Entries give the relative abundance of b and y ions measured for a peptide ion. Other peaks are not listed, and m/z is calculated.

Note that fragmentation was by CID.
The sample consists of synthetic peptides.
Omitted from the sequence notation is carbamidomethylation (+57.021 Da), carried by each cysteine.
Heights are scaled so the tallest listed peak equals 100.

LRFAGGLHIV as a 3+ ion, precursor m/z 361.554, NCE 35
(118.09 6) y1
(135.60 1) b2(2+)
(209.13 4) b3(2+)
(231.17 100) y2
(241.16 11) y4(2+)
(244.65 91) b4(2+)
(269.67 6) y5(2+)
(270.19 66) b2
(273.16 27) b5(2+)
(298.18 62) y6(2+)
(301.67 15) b6(2+)
(333.70 52) y7(2+)
(368.23 7) y3
(407.23 12) y8(2+)
(417.26 24) b3
(426.75 33) b8(2+)
(481.31 22) y4
(483.29 53) b9(2+)
(485.29 27) y9(2+)
(488.30 46) b4
(538.33 33) y5
(545.32 18) b5
(595.36 59) y6
(602.34 5) b6

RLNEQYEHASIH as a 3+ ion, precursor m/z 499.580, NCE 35
(156.08 42) y1
(257.14 5) b4(2+)
(269.16 7) y2
(270.19 7) b2
(282.65 54) y5(2+)
(321.17 9) b5(2+)
(347.17 5) y6(2+)
(356.19 19) y3
(384.24 12) b3
(402.70 9) b6(2+)
(427.23 56) y4
(428.70 37) y7(2+)
(467.22 12) b7(2+)
(492.73 4) y8(2+)
(513.28 39) b4
(535.75 100) b8(2+)
(557.25 11) y9(2+)
(564.29 68) y5
(571.27 72) b9(2+)
(614.79 88) b10(2+)
(641.34 79) b5
(670.82 2) y11(2+)
(671.33 47) b11(2+)
(693.33 23) y6
(804.40 35) b6
(856.39 14) y7
(933.44 46) b7

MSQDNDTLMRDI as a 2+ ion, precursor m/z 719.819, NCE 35
(219.08 1) b2
(247.13 3) y2
(347.14 3) b3
(403.23 51) y3
(462.17 11) b4
(489.24 1) y8(2+)
(534.27 58) y4
(576.21 7) b5
(596.76 19) b10(2+)
(610.78 29) y10(2+)
(647.35 25) y5
(654.30 100) y11(2+)
(691.24 16) b6
(748.40 24) y6
(792.28 6) b7
(863.43 17) y7
(905.37 19) b8
(977.47 20) y8
(1036.41 12) b9
(1092.50 22) y9
(1192.51 8) b10
(1220.56 4) y10
(1307.59 4) y11

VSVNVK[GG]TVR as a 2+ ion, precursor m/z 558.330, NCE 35
(175.12 7) y1
(187.11 7) b2
(274.19 11) y2
(286.18 2) b3
(358.72 7) y5(2+)
(371.22 2) b6(2+)
(375.24 37) y3
(400.22 14) b4
(415.75 21) y6(2+)
(465.28 100) y7(2+)
(471.27 8) b8(2+)
(499.29 25) b5
(508.80 43) y8(2+)
(617.37 80) y4
(716.44 32) y5
(741.43 21) b6
(830.48 53) y6
(842.47 8) b7
(929.55 14) y7
(941.54 11) b8
(1016.58 5) y8

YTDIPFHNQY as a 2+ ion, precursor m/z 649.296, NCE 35
(265.12 7) b2
(380.15 28) b3
(403.19 2) y6(2+)
(424.18 2) y3
(493.23 25) b4
(494.73 6) b8(2+)
(558.76 13) b9(2+)
(561.24 3) y4
(567.76 1) y9(2+)
(590.28 1) b5
(708.31 2) y5
(737.35 1) b6
(805.36 100) y6
(874.41 3) b7
(918.45 5) y7
(988.45 2) b8
(1033.47 14) y8
(1116.51 3) b9
(1134.52 1) y9

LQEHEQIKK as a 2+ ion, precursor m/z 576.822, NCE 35
(242.15 31) b2
(275.21 15) y2
(371.19 15) b3
(383.18 1) b6(2+)
(388.29 9) y3
(391.73 4) y6(2+)
(439.72 1) b7(2+)
(456.25 13) y7(2+)
(503.77 14) b8(2+)
(508.25 15) b4
(516.35 19) y4
(520.28 20) y8(2+)
(637.29 25) b5
(645.39 24) y5
(765.35 38) b6
(782.45 54) y6
(878.44 100) b7
(911.49 80) y7
(1006.53 43) b8
(1039.55 1) y8

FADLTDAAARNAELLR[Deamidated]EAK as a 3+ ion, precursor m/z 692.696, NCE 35
(219.11 5) b2
(334.14 13) b3
(347.19 3) y3
(447.22 6) b4
(504.28 7) y4
(516.76 3) b10(2+)
(548.27 4) b5
(573.78 5) b11(2+)
(600.84 8) y10(2+)
(609.30 11) b12(2+)
(617.36 9) y5
(636.36 7) y11(2+)
(663.30 5) b6
(671.88 11) y12(2+)
(673.82 10) b13(2+)
(707.39 9) y13(2+)
(730.45 19) y6
(734.34 2) b7
(764.91 21) y14(2+)
(786.90 8) b15(2+)
(805.37 3) b8
(815.43 43) y15(2+)
(859.49 9) y7
(865.45 4) b16(2+)
(871.97 17) y16(2+)
(876.41 2) b9
(929.97 100) b17(2+)
(930.53 10) y8
(965.49 19) b18(2+)
(1032.51 1) b10
(1044.57 3) y9

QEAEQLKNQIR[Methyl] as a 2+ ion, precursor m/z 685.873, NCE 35
(258.11 7) b2
(302.22 6) y2
(329.15 13) b3
(414.22 2) b7(2+)
(430.28 10) y3
(457.28 9) y7(2+)
(458.19 8) b4
(471.24 4) b8(2+)
(521.80 5) y8(2+)
(535.27 1) b9(2+)
(544.32 62) y4
(557.32 100) y9(2+)
(586.25 3) b5
(591.81 4) b10(2+)
(621.84 21) y10(2+)
(672.42 51) y5
(699.33 9) b6
(785.50 29) y6
(827.43 4) b7
(913.56 31) y7
(941.47 3) b8
(1042.60 11) y8
(1069.53 3) b9
(1113.64 19) y9
(1182.61 14) b10

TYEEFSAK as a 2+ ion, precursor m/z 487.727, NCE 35
(265.12 26) b2
(305.18 3) y3
(394.16 4) b3
(437.20 5) y7(2+)
(452.25 7) y4
(523.20 2) b4
(581.29 14) y5
(710.34 100) y6
(873.40 3) y7

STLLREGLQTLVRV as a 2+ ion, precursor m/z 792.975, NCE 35
(274.19 4) y2
(302.17 3) b3
(373.26 4) y3
(415.26 4) b4
(435.76 1) b8(2+)
(486.34 5) y4
(499.79 3) b9(2+)
(550.31 4) b10(2+)
(571.36 14) b5
(585.85 9) y10(2+)
(587.39 14) y5
(606.85 3) b11(2+)
(642.39 7) y11(2+)
(656.39 4) b12(2+)
(698.94 14) y12(2+)
(700.40 24) b6
(715.45 16) y6
(734.44 100) b13(2+)
(749.46 9) y13(2+)
(757.42 9) b7
(828.53 6) y7
(870.50 12) b8
(885.55 47) y8
(998.56 18) b9
(1014.59 47) y9
(1099.61 11) b10
(1170.70 2) y10
(1212.69 16) b11
(1283.78 5) y11
(1311.76 17) b12

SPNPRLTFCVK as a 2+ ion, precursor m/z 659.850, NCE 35
(246.18 19) y2
(299.14 19) b3
(327.67 12) y5(2+)
(383.71 44) b7(2+)
(396.19 12) b4
(406.21 44) y3
(462.26 6) y7(2+)
(510.79 62) y8(2+)
(537.26 62) b9(2+)
(552.29 44) b5
(553.28 50) y4
(567.81 62) y9(2+)
(586.80 31) b10(2+)
(616.33 100) y10(2+)
(766.42 25) b7
(767.41 19) y6
(913.49 50) b8
(1020.57 44) y8
(1073.52 56) b9
(1172.59 100) b10

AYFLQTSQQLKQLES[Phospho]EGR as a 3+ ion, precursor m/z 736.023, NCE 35
(232.14 1) y2
(235.11 10) b2
(329.12 3) y5(2+)
(361.18 2) y3
(382.18 27) b3
(385.66 1) y6(2+)
(449.69 2) y7(2+)
(495.26 19) b4
(513.73 12) y8(2+)
(528.18 11) y4
(570.28 7) y9(2+)
(623.32 13) b5
(634.31 7) y10(2+)
(654.85 10) b11(2+)
(657.22 11) y5
(718.88 29) b12(2+)
(724.37 30) b6
(741.85 4) y12(2+)
(770.31 10) y6
(775.42 9) b13(2+)
(792.37 46) y13(2+)
(811.40 1) b7
(839.94 11) b14(2+)
(856.40 42) y14(2+)
(898.37 2) y7
(912.95 61) y15(2+)
(923.44 4) b15(2+)
(939.46 5) b8
(986.48 100) y16(2+)
(987.96 34) b16(2+)
(1016.47 2) b17(2+)
(1026.46 2) y8
(1067.52 3) b9
(1180.60 4) b10